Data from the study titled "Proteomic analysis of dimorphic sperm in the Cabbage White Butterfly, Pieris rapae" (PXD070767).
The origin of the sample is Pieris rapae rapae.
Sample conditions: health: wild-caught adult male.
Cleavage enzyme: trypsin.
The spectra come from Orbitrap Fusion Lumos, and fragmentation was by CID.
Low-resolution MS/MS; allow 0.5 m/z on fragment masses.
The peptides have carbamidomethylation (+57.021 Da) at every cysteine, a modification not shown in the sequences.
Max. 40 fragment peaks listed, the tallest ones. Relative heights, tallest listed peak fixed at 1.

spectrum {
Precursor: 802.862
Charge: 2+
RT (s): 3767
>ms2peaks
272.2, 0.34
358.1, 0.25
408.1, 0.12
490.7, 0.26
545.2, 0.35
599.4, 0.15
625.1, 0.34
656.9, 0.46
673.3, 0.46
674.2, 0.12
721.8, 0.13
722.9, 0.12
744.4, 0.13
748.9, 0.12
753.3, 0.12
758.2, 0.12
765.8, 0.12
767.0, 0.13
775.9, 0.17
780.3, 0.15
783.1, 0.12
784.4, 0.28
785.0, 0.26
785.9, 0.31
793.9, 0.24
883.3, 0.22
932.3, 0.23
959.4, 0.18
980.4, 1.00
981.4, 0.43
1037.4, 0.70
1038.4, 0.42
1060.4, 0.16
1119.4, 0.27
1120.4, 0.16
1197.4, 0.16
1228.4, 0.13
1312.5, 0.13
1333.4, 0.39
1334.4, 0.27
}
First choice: YEDCGPPLQCLPR, probability 0.99
Modified residues: only the fixed ones
Theoretical neutral mass: 1603.7123 Da
Matched intensity: 68%
Bond coverage: 8 of 12
Observed mass: 1603.709 Da
Residues the ladder does not order: Y1-E2, P7-L8, C10-L11, P12-R13
Annotated peaks:
* 272.2 = y2
* 545.2 = y4
* 673.3 = y5
* 883.3 = y7
* 980.4 = y8
* 490.7 = y8²⁺
* 1037.4 = y9
* 1197.4 = y10
* 599.4 = y10²⁺
* 1312.5 = y11
* 656.9 = y11²⁺
* 408.1 = b3
* 625.1 = b5
* 932.3 = b8
* 1060.4 = b9
* 1333.4 = b11
* 793.9 = p-H2O²⁺
* 674.2 = y5+i
* 981.4 = y8+i
* 1038.4 = y9+i
* 1334.4 = b11+i